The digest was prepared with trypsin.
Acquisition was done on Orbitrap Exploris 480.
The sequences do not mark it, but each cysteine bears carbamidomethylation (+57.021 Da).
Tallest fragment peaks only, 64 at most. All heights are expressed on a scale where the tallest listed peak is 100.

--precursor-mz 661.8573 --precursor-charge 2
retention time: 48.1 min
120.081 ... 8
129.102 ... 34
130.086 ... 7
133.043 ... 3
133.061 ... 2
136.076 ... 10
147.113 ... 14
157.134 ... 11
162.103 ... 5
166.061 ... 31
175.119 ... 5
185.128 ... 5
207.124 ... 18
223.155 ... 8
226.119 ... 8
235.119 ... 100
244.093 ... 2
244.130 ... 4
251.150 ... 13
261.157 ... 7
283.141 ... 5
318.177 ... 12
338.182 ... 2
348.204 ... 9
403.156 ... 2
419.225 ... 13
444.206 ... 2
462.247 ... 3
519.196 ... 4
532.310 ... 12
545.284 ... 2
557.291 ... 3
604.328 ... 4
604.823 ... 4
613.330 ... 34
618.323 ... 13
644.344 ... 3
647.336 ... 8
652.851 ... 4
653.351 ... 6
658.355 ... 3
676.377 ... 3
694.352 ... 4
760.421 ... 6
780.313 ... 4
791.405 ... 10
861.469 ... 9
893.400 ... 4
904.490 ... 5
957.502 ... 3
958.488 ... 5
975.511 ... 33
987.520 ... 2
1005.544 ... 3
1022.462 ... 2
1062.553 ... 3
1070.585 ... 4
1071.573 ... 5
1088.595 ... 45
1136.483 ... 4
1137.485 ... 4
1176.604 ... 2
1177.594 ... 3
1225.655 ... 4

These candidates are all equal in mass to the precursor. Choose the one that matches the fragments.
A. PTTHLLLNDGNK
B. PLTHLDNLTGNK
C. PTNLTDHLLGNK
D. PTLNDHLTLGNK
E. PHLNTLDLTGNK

Which one? E, PHLNTLDLTGNK. The number of matched b and y ions is 8 for A, 12 for B, 8 for C, 10 for D and 21 for E.

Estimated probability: 0.99
Assignments:
- b2, 235.119
- y10, 1088.595
- y11^2, 613.330
- y1-H2O, 129.102
- y9, 975.511
- a2, 207.124
- y1, 147.113
- int. HL, 251.150
- y4, 419.225
- y5, 532.310
- y3, 318.177
- b7, 791.405
- b3, 348.204
- y8, 861.469
- y6, 647.336
- int. HL-CO, 223.155
- y2, 261.157
- y1-NH3, 130.086
- prec-H2O^2 M+1, 653.351
- y7, 760.421
- y10-NH3, 1071.573
- y9-NH3, 958.488
- b8, 904.490
- prec-H2O^2, 652.851
- y11-NH3^2, 604.823
- y11-H2O^2, 604.328
- y10-H2O, 1070.585
- y2-NH3, 244.130
- y11, 1225.655
- b6, 676.377
- b4, 462.247
- y9-H2O, 957.502
- b10, 1062.553
- b9, 1005.544
- b9-H2O, 987.520
- b5-H2O, 545.284
- b11, 1176.604
- int. NTLD, 444.206